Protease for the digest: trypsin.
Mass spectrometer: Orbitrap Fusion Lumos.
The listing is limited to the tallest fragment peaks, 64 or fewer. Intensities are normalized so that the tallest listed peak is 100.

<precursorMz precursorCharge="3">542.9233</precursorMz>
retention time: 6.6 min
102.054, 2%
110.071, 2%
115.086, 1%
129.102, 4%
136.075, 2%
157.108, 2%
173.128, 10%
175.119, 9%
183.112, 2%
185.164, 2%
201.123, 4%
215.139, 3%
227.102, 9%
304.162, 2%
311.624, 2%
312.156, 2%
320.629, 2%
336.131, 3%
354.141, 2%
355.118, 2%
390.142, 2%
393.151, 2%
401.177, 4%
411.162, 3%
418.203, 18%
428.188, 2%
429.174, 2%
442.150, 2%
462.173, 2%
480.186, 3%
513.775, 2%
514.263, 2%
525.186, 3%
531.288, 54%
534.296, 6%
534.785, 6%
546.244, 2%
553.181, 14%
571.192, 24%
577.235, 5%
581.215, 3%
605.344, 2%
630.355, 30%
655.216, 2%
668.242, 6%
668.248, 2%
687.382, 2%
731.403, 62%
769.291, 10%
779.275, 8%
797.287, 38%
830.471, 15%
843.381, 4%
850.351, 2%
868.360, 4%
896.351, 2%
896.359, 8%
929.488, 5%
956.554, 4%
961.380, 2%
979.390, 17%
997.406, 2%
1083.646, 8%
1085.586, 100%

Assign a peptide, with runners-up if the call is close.
ESHGC[+57.0215]PEVTVINER (prob. 0.99)

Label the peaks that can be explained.
102.054 -> a1, 110.071 -> imm. H, 157.108 -> y1-H2O, 173.128 -> int(VT-CO), 175.119 -> y1, 183.112 -> int(VT-H2O), 201.123 -> int(VT), 227.102 -> int(PE), 304.162 -> y2, 336.131 -> b3-H2O, 354.141 -> b3, 355.118 -> int(HGC[+57.0215]), 390.142 -> b7-H2O 2+, 393.151 -> b4-H2O, 401.177 -> y3-NH3, 411.162 -> b4, 418.203 -> y3, 442.150 -> int(SHGC[+57.0215]), 514.263 -> y4-NH3, 531.288 -> y4, 553.181 -> b5-H2O, 571.192 -> b5, 630.355 -> y5, 668.248 -> b6, 731.403 -> y6, 769.291 -> a7, 779.275 -> b7-H2O, 797.287 -> b7, 830.471 -> y7, 868.360 -> a8, 896.359 -> b8, 979.390 -> b9-H2O, 997.406 -> b9

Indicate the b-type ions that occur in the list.
b3, b4, b5, b6, b7, b8 and b9.

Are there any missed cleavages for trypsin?
Zero.

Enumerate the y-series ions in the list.
y1, y2, y3, y4, y5, y6 and y7.